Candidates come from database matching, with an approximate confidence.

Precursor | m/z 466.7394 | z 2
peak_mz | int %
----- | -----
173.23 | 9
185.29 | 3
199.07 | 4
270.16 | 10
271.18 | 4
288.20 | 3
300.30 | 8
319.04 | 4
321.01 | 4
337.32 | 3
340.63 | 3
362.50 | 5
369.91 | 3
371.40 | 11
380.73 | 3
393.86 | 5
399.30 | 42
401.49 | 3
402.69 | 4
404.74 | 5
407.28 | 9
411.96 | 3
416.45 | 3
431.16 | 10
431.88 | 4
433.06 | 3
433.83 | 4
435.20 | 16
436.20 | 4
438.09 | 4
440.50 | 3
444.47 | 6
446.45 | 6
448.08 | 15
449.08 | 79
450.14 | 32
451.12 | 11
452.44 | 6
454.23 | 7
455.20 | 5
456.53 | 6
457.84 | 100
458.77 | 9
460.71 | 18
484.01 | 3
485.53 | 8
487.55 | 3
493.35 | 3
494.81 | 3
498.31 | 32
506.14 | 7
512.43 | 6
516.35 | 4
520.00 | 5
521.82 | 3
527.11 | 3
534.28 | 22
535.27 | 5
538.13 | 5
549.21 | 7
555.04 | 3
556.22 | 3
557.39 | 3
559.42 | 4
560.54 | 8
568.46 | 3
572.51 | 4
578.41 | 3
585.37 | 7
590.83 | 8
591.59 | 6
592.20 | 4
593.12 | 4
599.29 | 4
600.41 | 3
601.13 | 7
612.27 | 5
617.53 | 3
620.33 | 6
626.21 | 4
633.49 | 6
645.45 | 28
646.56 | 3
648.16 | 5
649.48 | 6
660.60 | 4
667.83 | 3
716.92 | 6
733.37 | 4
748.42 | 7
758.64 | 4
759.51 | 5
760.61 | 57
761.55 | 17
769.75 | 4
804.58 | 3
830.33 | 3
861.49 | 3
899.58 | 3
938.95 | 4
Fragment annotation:
457.84	prec-H2O^2
760.61	y6
399.30	y3
498.31	y4
645.45	y5
534.28	b5
761.55	y6+i
435.20	b4
270.16	b3-H2O
431.16	y7^2
173.23	b2
407.28	a4
300.30	y2
748.42	b7
633.49	b6
535.27	b5+i
436.20	b4+i
516.35	b5-H2O
288.20	b3
646.56	y5+i
861.49	y7
185.29	y1
Top candidate: ATDFVVDR[Label:13C(6)15N(4)], secure
Modifications: a heavy SILAC label on R8; Formula: C34[13C]6H63N7[15N]4O14; Calculated monoisotopic mass: 931.4639 Da; Share of listed intensity explained: 45%; Cleavages seen: 7 of 7; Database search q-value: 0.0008; Protein match: Isocitrate dehydrogenase [NADP], mitochondrial (Idh2, P54071); Position in protein: 181-188; Protein's organism: Mus musculus; Order not fixed by the main ion series: none

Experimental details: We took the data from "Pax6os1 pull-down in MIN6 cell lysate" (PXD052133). The sample material stems from Mus musculus. The sample: strain: MIN6; material: cell lysate; treatment: RNA pull-down; bait: Pax6os1 (heavy) mixed with Slc16a1 3' UTR control (light). Digestion of the proteins employed trypsin. Acquisition: CID on Orbitrap Fusion. Low-resolution MS/MS; allow 0.5 m/z on fragment masses.